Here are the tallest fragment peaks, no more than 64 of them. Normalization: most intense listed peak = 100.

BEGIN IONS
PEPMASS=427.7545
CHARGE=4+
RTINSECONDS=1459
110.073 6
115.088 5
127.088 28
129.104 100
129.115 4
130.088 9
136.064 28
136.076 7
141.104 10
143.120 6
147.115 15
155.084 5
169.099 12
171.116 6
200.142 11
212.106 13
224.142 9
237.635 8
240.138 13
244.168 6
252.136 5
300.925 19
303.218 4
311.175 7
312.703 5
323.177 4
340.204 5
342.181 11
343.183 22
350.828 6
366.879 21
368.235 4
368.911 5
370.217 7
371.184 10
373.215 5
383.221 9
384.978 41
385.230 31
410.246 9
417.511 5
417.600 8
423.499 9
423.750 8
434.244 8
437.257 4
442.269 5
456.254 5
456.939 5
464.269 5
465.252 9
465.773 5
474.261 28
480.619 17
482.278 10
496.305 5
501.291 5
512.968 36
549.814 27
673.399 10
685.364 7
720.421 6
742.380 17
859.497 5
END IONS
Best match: [Carbamyl]-KPAAAKPAASVAKPTEK
ID confidence: 75%
Other candidates: something else 25%
Measured neutral mass: 1706.989 Da
Ion assignments: y1-H2O at 129.104; y16++++ at 384.978; y16+++ at 512.968; y16++++ iso1 at 385.230; y4 at 474.261; y11++ at 549.814; y11+++ at 366.879; y15+++ at 480.619; y1 at 147.115; int(PAA) at 240.138; y6 at 673.399; b5 at 482.278; y1-NH3 at 130.088; precursor-NH3++++ at 423.499; b5-NH3 at 465.252; y4++ at 237.635; precursor-NH3++++ iso1 at 423.750; int(PAAA) at 311.175; y15++ at 720.421; b5-H2O at 464.269; b2-NH3 at 252.136; y8 at 859.497; y9++ at 465.773; y4-H2O at 456.254; y10++ at 501.291; b3 at 340.204; y14+++ at 456.939; int(AAKP) at 368.235; b3-NH3 at 323.177

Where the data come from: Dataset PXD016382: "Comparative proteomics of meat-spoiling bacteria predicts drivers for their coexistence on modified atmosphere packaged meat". Sample details: material: bacterial cells; medium: meat simulation medium; time: exponential growth phase. Proteolysis was carried out with trypsin. MS2 spectra: HCD, acquired on Q Exactive HF-X.